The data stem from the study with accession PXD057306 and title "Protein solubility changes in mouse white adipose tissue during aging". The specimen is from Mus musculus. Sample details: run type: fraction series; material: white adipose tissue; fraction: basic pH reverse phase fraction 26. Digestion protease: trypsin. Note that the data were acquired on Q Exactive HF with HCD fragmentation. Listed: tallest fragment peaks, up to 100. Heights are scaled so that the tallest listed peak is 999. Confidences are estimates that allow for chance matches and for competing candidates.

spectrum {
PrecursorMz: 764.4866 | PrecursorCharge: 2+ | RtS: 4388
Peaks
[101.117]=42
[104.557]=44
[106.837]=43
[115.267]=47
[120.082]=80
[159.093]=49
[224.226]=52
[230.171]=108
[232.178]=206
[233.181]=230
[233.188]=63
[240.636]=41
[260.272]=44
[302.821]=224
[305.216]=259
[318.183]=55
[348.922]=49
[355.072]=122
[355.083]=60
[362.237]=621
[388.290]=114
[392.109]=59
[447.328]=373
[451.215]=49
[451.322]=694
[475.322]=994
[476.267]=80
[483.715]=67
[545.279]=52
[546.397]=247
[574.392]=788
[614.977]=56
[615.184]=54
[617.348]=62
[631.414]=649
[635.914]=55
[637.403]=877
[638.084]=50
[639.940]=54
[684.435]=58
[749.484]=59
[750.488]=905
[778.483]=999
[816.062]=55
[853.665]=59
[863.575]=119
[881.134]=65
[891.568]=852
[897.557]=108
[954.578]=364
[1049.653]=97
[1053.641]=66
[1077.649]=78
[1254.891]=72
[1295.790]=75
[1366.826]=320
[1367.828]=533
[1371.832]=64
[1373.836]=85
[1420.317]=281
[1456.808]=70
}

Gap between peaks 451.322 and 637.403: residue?
The spacing comes out at 186.081. That corresponds to tryptophan (W), residue mass 186.079.

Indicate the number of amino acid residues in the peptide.
8 amino acid residues.

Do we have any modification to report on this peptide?
Yes, the peptide bears a TMTpro tag on the N-terminus and a TMTpro tag on K8.

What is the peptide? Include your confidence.
1. (+304.21)-GLVGFLWK(+304.21)	0.99

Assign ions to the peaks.
120.082  Imm-F
159.093  Imm-W
305.216  cleaved tag
318.183  int GFL
362.237  b1
447.328  a2
451.322  y1
475.322  b2
546.397  a3
574.392  b3
631.414  b4
637.403  y2
750.488  y3
778.483  b5
863.575  a6
891.568  b6
897.557  y4
954.578  y5
1049.653  a7
1053.641  y6
1077.649  b7

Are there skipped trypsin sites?
Zero.

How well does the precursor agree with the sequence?
The calculated m/z is 764.4808, so the error is +7.6 ppm.